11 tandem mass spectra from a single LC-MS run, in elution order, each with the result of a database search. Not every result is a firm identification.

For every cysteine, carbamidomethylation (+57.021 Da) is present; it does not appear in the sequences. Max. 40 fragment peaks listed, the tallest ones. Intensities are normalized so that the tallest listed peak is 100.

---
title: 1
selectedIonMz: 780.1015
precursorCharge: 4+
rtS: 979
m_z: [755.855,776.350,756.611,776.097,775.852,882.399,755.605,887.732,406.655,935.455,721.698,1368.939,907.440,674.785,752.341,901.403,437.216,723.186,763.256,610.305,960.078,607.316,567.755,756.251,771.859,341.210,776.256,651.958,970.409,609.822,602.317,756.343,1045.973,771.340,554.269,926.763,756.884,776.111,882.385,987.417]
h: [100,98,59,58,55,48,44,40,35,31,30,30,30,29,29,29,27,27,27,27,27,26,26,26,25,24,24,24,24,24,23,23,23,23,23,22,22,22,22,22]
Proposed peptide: DAASKPSGEGSFSKPGDGGS[Phospho]PSKPSDHEPPK
Estimated probability: 25%
Could also be: DAASKPSGEGSFS[Phospho]KPGDGGSPSKPSDHEPPK - 10%; DAASKPS[Phospho]GEGSFSKPGDGGSPSKPSDHEPPK - 10%; DAAS[Phospho]KPSGEGSFSKPGDGGSPSKPSDHEPPK - 5%
Fragment assignments (first sequence):
- b12²⁺, 567.76
- y5, 607.32
- precursor-H3PO4⁴⁺, 755.61
- precursor-H3PO4⁴⁺ M+1, 755.86
- precursor-NH3⁴⁺, 775.85
- precursor-NH3⁴⁺ M+1, 776.10
- precursor-NH3⁴⁺ M+2, 776.35
- y26³⁺, 882.39
- b10-H2O, 882.40
- b20-H3PO4²⁺, 901.40
- b11-NH3, 970.41

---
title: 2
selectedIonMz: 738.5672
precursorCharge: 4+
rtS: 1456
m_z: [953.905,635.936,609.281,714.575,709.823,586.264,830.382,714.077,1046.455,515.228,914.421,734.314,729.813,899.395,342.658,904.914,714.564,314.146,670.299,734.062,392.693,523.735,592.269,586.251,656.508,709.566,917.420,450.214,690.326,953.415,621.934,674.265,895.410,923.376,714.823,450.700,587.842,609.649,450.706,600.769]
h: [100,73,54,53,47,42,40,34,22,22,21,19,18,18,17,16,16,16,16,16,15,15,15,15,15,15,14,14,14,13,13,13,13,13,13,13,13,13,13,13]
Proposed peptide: RGEGDAPFSEPGTTSTQRPSS[Phospho]PET[Phospho]ATK
Estimated probability: 10%
Could also be: RGEGDAPFSEPGTTSTQRPSS[Phospho]PETAT[Phospho]K - 5%; RGEGDAPFSEPGTTS[Phospho]TQRPSS[Phospho]PETATK - 5%; RGEGDAPFSEPGTTSTQRPS[Phospho]S[Phospho]PETATK - 5%
Fragment assignments (first sequence):
- b9-H2O²⁺, 450.21
- b9-NH3²⁺, 450.70
- b5, 515.23
- b10²⁺, 523.74
- b6, 586.26
- b12-NH3²⁺, 592.27
- b12²⁺, 600.77
- y17³⁺, 635.94
- precursor-H3PO4⁴⁺, 714.08
- precursor-H2O⁴⁺, 734.06
- precursor-NH3⁴⁺, 734.31
- b8, 830.38
- b9-H2O, 899.40
- b9, 917.42
- y17²⁺, 953.42
- b10, 1046.46

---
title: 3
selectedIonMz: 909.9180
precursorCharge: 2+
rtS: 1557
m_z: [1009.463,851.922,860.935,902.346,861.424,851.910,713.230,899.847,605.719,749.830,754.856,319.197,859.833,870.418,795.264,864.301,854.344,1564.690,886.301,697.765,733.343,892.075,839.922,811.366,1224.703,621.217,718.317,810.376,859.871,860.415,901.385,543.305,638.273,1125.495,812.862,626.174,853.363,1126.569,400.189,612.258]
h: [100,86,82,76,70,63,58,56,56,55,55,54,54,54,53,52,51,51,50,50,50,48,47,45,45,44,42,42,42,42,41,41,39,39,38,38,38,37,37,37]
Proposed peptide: SHSSPSLNPDTS[Phospho]PITAK
Estimated probability: 40%
Could also be: SHSSPSLNPDT[Phospho]SPITAK - 15%
Fragment assignments (first sequence):
- y3, 319.20
- b8, 810.38
- precursor-H3PO4²⁺, 860.94
- y9, 1009.46

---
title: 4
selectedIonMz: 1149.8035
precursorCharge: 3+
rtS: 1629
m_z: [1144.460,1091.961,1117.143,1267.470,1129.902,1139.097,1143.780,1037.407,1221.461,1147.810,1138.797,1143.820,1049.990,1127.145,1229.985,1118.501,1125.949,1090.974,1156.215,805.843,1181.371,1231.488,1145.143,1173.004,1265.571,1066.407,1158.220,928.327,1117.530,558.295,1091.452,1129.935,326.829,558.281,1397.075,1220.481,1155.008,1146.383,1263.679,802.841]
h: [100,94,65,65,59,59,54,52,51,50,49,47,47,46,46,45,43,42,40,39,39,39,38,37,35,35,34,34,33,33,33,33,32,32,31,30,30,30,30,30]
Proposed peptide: REES[Phospho]PMDVDQPS[Phospho]PSAQDTQSIASDGTPQGEK
Estimated probability: 25%
Could also be: REES[Phospho]PMDVDQPSPSAQDTQSIAS[Phospho]DGTPQGEK - 10%; REES[Phospho]PMDVDQPSPS[Phospho]AQDTQSIASDGTPQGEK - 5%; REES[Phospho]PMDVDQPSPSAQDTQS[Phospho]IASDGTPQGEK - 5%
Fragment assignments (first sequence):
- y5, 558.30
- y21²⁺, 1090.97
- precursor-H3PO4³⁺, 1117.14
- b19²⁺, 1129.94
- precursor-H2O³⁺, 1143.78
- y22²⁺, 1155.01
- b21-NH3²⁺, 1221.46
- b21²⁺, 1229.99
- b10, 1267.47

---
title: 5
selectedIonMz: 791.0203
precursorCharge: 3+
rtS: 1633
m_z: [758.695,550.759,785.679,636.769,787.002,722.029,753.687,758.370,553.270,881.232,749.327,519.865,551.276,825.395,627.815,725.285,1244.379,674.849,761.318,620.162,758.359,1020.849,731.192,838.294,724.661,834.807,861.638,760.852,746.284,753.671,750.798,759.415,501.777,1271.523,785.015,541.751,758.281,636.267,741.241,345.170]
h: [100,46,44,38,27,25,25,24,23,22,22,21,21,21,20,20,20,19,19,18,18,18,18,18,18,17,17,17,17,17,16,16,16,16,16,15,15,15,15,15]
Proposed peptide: KSES[Phospho]PFRETEPLVS[Phospho]PHQDK
Estimated probability: 40%
Could also be: KS[Phospho]ESPFRETEPLVS[Phospho]PHQDK - 15%
Fragment assignments (first sequence):
- b3, 345.17
- y9-H3PO4²⁺, 501.78
- y9-H2O²⁺, 541.75
- y9²⁺, 550.76
- b10²⁺, 636.27
- precursor-H3PO4³⁺, 758.36
- precursor-H2O³⁺, 785.02
- b14-H3PO4²⁺, 825.40
- b10, 1271.52

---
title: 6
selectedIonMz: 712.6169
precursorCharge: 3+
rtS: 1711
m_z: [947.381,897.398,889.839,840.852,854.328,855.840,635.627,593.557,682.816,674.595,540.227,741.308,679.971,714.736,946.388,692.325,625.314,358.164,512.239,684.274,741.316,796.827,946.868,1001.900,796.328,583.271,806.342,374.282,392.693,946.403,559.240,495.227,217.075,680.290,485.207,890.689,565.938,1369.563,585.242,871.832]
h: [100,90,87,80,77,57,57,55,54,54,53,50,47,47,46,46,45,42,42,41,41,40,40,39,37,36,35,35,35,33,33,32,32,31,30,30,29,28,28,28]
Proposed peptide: DELAELS[Phospho]EAES[Phospho]EGDEKPK
Estimated probability: 90%
Theoretical neutral mass: 2134.8232 Da
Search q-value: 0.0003
Fragment assignments:
- b3, 358.16
- y7-H2O²⁺, 392.69
- y8²⁺, 485.21
- b5-H2O, 540.23
- y10²⁺, 585.24
- precursor-H3PO4³⁺, 679.97
- y12-H3PO4²⁺, 684.27
- y15-H3PO4²⁺, 840.85
- y14²⁺, 854.33
- y15²⁺, 889.84
- y16-H3PO4²⁺, 897.40
- y16²⁺, 946.39
- y17-H2O²⁺, 1001.90

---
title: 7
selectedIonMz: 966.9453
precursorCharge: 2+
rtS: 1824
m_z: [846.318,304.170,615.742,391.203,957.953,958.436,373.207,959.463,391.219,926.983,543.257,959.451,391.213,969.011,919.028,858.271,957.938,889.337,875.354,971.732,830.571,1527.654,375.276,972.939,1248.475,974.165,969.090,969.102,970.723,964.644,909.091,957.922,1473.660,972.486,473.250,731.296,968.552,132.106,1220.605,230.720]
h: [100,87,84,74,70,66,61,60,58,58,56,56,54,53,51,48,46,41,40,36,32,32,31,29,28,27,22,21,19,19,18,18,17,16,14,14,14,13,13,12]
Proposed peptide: FRSPY[Phospho]DGNETLLSPEK
Estimated probability: 85%
Theoretical neutral mass: 1931.8666 Da
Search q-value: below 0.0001
Fragment assignments:
- y3, 373.21
- b3, 391.21
- b10-NH3²⁺, 615.74
- b5, 731.30
- b6, 846.32
- precursor-H2O²⁺, 957.94
- precursor-NH3²⁺, 958.44
- b12, 1473.66

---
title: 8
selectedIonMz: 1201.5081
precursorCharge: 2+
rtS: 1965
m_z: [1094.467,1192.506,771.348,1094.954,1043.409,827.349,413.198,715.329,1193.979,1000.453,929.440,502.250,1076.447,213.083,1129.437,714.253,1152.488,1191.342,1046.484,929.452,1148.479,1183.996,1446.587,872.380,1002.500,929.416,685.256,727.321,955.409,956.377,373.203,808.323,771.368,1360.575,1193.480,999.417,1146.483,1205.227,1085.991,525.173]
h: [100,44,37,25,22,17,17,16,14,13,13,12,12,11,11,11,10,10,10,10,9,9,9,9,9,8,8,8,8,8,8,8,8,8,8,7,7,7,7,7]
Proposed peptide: VDPTY[Phospho]GLESSCIAGTGPDEPEK
Estimated probability: 85%
Theoretical neutral mass: 2401.0033 Da
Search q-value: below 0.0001
Fragment assignments:
- y3, 373.20
- b4, 413.20
- y4, 502.25
- y7, 771.35
- b7-H2O, 808.32
- y8, 872.38
- y9, 929.42
- y10, 1000.45
- y20²⁺, 1094.47
- b10, 1129.44
- precursor-H2O²⁺, 1192.51
- y13, 1360.58

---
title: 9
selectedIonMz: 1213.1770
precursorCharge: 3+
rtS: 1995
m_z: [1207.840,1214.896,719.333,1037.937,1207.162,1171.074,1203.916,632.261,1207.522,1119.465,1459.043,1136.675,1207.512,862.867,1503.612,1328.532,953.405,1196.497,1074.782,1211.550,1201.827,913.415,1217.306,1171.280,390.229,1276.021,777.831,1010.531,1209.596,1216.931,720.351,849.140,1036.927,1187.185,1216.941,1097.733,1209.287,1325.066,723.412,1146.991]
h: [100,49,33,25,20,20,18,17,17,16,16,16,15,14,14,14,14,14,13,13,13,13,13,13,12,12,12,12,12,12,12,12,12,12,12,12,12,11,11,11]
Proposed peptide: QGSGSSQPMEVQEGYGFGSGDDPY[Phospho]SSAEPHVSGVK
Estimated probability: 65%
Could also be: QGSGSSQPMEVQEGYGFGSGDDPYS[Phospho]SAEPHVSGVK - 15%
Fragment assignments (first sequence):
- y4, 390.23
- b7, 632.26
- y13²⁺, 719.33
- y7, 723.41
- y16²⁺, 862.87
- y10, 1010.53
- y20²⁺, 1036.93
- y22²⁺, 1146.99
- precursor-H2O³⁺, 1207.16
- precursor-NH3³⁺, 1207.51
- y25²⁺, 1325.07
- b13-NH3, 1328.53
- y28²⁺, 1503.61

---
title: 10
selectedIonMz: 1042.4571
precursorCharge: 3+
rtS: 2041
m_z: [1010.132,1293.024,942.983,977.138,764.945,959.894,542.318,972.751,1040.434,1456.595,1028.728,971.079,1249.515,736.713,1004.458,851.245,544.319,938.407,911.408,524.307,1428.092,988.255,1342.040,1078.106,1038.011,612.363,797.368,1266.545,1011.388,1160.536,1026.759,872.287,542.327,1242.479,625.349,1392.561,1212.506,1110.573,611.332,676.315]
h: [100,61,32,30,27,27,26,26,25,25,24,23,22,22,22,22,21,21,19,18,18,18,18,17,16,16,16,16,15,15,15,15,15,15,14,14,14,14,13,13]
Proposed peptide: no reliable match

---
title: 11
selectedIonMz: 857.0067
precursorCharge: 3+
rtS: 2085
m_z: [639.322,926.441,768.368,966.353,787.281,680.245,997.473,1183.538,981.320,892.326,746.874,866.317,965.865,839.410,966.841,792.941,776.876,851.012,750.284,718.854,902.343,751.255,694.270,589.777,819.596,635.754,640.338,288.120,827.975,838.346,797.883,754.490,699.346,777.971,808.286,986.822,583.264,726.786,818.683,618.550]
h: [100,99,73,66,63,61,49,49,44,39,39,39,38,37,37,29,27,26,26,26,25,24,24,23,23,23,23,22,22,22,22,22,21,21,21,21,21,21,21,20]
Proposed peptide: TATCHS[Phospho]SSS[Phospho]PPIDAASAEPYGFR
Estimated probability: 20%
Could also be: TATCHSS[Phospho]SS[Phospho]PPIDAASAEPYGFR - 15%; TATCHSSS[Phospho]S[Phospho]PPIDAASAEPYGFR - 10%; TAT[Phospho]CHSSSS[Phospho]PPIDAASAEPYGFR - 5%
Fragment assignments (first sequence):
- internal SAE, 288.12
- y11-H2O²⁺, 583.26
- y5, 639.32
- b13²⁺, 751.26
- y6, 768.37
- y7, 839.41
- precursor-H2O³⁺, 851.01
- b17-H2O²⁺, 892.33
- y8, 926.44
- b18²⁺, 965.87
- b9-H3PO4, 981.32
- y9, 997.47
- y11, 1183.54

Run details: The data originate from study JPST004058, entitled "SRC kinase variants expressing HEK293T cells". The sample originates from Homo sapiens. Protease: trypsin.